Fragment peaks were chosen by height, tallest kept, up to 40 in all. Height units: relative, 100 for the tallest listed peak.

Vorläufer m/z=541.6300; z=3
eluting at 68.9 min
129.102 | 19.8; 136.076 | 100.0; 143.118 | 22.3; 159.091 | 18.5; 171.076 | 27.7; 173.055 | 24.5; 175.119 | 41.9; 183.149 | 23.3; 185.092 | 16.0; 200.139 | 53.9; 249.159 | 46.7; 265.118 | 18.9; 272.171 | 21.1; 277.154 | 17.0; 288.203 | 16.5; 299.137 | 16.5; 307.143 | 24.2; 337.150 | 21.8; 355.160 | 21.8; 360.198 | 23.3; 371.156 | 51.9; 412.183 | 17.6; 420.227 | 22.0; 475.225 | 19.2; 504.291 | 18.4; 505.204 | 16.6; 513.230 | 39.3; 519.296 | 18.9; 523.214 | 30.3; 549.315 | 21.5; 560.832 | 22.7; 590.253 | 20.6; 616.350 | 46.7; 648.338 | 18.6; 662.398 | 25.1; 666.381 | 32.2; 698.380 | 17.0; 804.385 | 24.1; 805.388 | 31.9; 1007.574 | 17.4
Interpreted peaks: 175.119: y1+ | 200.139: a2+ | 288.203: y2+ | 504.291: y8++ | 560.832: y9++ | 616.350: y10-NH3++ | 666.381: y11-CH4SO++ | 698.380: y11++ | 1007.574: y8+
Leading candidate: NLM[+15.9949]QLNLAH[+57.0215]NILR, long shot, 35% or other, likely, 65%
Measured neutral mass: 1621.868 Da

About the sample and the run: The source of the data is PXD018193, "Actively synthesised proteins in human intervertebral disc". Sample: Homo sapiens. The sample: material: annulus fibrosus; treatment: ex vivo explant culture with heavy arginine and lysine in hypoxia (1% oxygen); time: 7 days; medium: arginine- and lysine-free alpha-MEM with 10% dialysed FBS, Arg6 and Lys4. enzyme=trypsin. Instrument: Orbitrap Fusion Lumos, HCD.